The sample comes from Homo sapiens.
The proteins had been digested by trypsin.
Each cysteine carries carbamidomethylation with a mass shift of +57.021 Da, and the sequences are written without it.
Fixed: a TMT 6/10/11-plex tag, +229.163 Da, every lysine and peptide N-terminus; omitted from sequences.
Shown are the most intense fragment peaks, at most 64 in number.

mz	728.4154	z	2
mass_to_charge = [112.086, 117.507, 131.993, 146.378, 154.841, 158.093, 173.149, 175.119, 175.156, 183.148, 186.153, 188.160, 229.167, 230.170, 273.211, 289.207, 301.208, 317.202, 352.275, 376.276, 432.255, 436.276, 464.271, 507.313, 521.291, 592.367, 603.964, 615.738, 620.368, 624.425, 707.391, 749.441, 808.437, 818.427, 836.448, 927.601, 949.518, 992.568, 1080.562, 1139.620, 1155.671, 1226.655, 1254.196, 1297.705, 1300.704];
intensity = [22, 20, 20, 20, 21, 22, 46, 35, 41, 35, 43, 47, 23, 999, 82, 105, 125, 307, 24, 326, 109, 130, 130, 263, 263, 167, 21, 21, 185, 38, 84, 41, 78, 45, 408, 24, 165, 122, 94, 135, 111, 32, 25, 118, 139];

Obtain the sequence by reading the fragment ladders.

Precursor neutral mass is 1454.816 Da (m/z 728.4154, charge state 2+).

The y series goes from the C-terminus, and its starting value is water plus a proton (19.018):
y1 376.276: +357.258 = K(+229.16)
y2 507.313: +131.037 = M
y4 749.441: +242.128 = a gap (could be E + L/I, in either order)
y? 992.568: +243.127 = a gap (could be R + S, in either order)
y? 1139.620: +147.052 = F
From the last y ion to the intact peptide (MH+): 316.20 = S with the terminal +229.16

b ions read from the N-terminal end; the starting point is a proton (1.007):
b1 317.202: +316.195 = S with the terminal +229.16
b2 464.271: +147.069 = F
b3 521.291: +57.020 = G
b4 620.368: +99.077 = V
b5 707.391: +87.023 = S
b6 836.448: +129.057 = E
b7 949.518: +113.070 = L/I
b8 1080.562: +131.044 = M
Remaining mass between the last b ion and MH+ - H2O: 357.25 = K(+229.16)

Match = SFGVSELMK, mass (calc.) = 1454.821 Da. The steps do not tell L from I, so the letters chosen there are not shown by the ladders.

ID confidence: 99%
Annotation: tag ion = 230.170; a1 = 289.207; b1 = 317.202; y1 = 376.276; a2 = 436.276; b2 = 464.271; y2 = 507.313; b3 = 521.291; a4 = 592.367; b4 = 620.368; b5 = 707.391; y4 = 749.441; a6 = 808.437; b6-H2O = 818.427; b6 = 836.448; b7 = 949.518; y7 = 992.568; b8 = 1080.562; y8 = 1139.620